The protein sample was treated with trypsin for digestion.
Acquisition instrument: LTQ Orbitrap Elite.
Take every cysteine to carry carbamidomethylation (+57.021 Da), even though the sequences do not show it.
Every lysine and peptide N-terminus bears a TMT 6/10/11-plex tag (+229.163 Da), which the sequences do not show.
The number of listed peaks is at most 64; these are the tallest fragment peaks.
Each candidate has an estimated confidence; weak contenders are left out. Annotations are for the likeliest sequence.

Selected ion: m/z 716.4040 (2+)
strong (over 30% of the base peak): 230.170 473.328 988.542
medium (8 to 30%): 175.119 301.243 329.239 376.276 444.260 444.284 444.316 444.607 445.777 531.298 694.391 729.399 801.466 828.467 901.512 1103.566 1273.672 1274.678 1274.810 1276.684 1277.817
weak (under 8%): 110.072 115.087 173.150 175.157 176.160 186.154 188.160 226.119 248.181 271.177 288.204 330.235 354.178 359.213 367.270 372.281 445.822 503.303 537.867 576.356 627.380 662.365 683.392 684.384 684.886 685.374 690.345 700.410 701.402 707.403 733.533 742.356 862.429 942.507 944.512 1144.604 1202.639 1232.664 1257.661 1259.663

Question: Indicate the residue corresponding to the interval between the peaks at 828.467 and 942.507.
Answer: Here the gap is 114.040, a match for asparagine (N) with its residue mass of 114.043.

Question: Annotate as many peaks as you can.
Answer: 230.170 intact tag; 988.542 y9; 175.119 y1; 1103.566 y10; 329.239 b1; 828.467 b6; 729.399 b5; 901.512 y8; 301.243 a1; 531.298 b3; 707.403 p-18^2; 271.177 y2-17; 942.507 b7; 503.303 a3; 1144.604 b9; 701.402 a5; 288.204 y2

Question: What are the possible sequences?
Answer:
1) VDSPTVNTTLR: confident

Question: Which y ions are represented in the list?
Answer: y1, y2, y8, y9 and y10.